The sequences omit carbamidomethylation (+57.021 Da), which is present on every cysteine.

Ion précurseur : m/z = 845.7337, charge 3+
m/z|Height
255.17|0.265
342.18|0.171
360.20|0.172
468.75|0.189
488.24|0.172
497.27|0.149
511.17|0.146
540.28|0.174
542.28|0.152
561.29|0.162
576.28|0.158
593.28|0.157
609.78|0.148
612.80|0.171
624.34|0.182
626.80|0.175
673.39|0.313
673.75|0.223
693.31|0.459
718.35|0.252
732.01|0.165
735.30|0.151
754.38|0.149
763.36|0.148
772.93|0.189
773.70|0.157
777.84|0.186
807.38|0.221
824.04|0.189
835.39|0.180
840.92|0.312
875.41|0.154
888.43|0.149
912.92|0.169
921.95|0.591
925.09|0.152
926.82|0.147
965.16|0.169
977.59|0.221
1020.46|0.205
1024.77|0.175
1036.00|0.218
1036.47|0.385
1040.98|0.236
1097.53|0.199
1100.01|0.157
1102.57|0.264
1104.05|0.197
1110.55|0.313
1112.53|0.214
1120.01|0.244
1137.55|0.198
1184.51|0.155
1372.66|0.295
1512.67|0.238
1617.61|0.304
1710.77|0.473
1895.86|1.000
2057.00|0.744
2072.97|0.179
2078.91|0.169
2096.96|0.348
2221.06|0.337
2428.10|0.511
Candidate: SDIYDVGAGQHLELDYASLEPSR (confidence 0.90)
PTMs: none; Chemical formula: C110H167N29O40; Calculated monoisotopic mass: 2534.1925 Da; Bond coverage: 6 of 22; Protein's organism: Mus musculus; Order not fixed by the main ion series: S1-I3, D5-V6, G7-D15, Y16-L19, E20-P21, S22-R23
Peak labels: y3-NH3 = 342.18; y4 = 488.24; b6 = 693.31; b15²⁺ = 807.38; y17²⁺ = 921.95; y9-NH3 = 1020.46; y20²⁺ = 1110.55; b21²⁺ = 1137.55; y19 = 2057.00

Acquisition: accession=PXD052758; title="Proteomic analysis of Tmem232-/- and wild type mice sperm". The sample originates from Mus musculus. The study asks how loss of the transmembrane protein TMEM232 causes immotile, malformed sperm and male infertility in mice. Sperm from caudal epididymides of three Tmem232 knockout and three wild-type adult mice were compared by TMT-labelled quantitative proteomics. Experimental condition: material: sperm from caudal epididymis; time: 8 weeks old; multiplexed genotypes: Tmem232 knockout and wild type. Cleavage enzyme: trypsin. Spectrometer: timsTOF Pro. Peaks come from MaxQuant's processed lists, in which most multiply charged fragments are given as 1+.